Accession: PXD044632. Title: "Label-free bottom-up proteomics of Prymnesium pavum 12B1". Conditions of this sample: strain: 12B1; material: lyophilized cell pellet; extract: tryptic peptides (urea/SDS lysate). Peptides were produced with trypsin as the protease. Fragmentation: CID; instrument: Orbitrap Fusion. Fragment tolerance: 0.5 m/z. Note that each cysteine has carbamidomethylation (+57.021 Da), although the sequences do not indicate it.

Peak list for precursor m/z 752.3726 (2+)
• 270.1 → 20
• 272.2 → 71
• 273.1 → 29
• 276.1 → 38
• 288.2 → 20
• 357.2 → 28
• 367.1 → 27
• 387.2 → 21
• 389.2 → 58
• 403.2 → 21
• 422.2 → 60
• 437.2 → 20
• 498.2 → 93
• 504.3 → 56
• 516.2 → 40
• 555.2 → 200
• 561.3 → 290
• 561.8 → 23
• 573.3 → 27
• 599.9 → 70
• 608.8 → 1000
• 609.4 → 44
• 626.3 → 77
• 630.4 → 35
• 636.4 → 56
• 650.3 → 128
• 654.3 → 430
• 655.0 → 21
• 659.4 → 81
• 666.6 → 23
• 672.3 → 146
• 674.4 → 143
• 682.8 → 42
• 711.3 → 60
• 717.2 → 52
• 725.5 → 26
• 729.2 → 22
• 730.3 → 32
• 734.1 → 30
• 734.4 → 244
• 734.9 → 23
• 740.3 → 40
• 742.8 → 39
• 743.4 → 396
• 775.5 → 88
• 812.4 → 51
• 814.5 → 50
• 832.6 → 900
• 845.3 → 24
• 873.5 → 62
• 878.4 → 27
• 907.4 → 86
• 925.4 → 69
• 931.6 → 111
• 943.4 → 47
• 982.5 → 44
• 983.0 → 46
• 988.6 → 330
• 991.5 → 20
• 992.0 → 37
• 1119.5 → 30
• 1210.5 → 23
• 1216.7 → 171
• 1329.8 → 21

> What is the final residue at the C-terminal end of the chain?
Residue: arginine (R).

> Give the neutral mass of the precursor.
1502.731 Da, the result of (m/z minus 1.00728) times 2.

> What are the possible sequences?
{"EGTPMGVGTIGDLTR": 0.99}

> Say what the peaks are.
608.8 = y(12)^2, 832.6 = y(8), 654.3 = b(7)-H2O, 743.4 = p-H2O^2, 988.6 = y(10), 561.3 = y(5), 555.2 = b(6)-H2O, 1216.7 = y(12), 672.3 = b(7), 674.4 = y(6), 650.3 = y(13)-H2O^2, 931.6 = y(9), 498.2 = b(5)-H2O, 775.5 = y(7), 659.4 = y(13)^2, 925.4 = b(10)-H2O, 711.3 = b(8)-H2O, 389.2 = y(3), 504.3 = y(4), 812.4 = b(9)-H2O, 814.5 = y(8)-H2O, 943.4 = b(10), 982.5 = b(11)-H2O, 516.2 = b(5), 276.1 = y(2), 357.2 = a(4), 367.1 = b(4)-H2O, 573.3 = b(6), 729.2 = b(8), 1329.8 = b(14), 288.2 = b(3), 270.1 = b(3)-H2O

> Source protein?
glucan 1,3-beta-glucosidase (AB1Y20_005445, A0AB34J4B8), residues 240 to 254.

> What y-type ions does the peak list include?
y2, y3, y4, y5, y6, y7, y8, y9, y10, y12 and y13.

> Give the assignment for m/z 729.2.
The peak at m/z 729.2 is the ion b(8), which here means the first 8 residues (EGTPMGVG), charge 1+.